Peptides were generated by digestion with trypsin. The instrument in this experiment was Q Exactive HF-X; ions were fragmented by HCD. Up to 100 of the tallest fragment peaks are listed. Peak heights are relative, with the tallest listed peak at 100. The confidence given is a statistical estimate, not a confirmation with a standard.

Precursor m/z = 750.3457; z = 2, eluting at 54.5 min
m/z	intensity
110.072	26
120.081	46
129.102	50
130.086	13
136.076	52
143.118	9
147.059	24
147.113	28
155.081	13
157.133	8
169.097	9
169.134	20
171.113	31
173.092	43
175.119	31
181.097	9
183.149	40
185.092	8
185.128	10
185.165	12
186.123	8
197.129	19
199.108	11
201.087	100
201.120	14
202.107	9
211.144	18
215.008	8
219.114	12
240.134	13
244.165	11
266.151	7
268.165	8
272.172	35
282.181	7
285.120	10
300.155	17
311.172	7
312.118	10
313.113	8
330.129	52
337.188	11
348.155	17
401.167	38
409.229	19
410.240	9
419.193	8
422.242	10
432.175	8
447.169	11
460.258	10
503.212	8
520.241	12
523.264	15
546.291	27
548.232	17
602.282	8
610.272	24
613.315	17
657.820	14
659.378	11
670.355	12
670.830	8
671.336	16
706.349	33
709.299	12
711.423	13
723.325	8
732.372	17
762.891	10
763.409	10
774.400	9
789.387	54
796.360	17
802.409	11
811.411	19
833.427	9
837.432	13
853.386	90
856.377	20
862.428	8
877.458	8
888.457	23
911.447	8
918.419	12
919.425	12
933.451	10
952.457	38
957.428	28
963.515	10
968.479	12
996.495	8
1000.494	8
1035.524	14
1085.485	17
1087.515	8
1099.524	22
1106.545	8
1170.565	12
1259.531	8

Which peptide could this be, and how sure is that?
AEEAFVGWSGM[Oxidation]TAK (confident)

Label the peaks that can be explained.
147.11 → y1 +K
796.36 → y7
853.39 → y8 +G
952.46 → y9 +V
1099.52 → y10 +F
1170.57 → y11 +A
201.09 → b2 +AE
330.13 → b3 +E
401.17 → b4 +A
548.23 → b5 +F
129.10 → y1-H2O
130.09 → y1-NH3
201.12 → y2-NH3
546.29 → y6-CH4SO
732.37 → y7-CH4SO
789.39 → y8-CH4SO
888.46 → y9-CH4SO
1035.52 → y10-CH4SO
312.12 → b3-H2O
173.09 → a2
520.24 → a5
348.16 → int(EAF)
120.08 → imm(F)

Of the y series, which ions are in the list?
y1, y7, y8, y9, y10 and y11.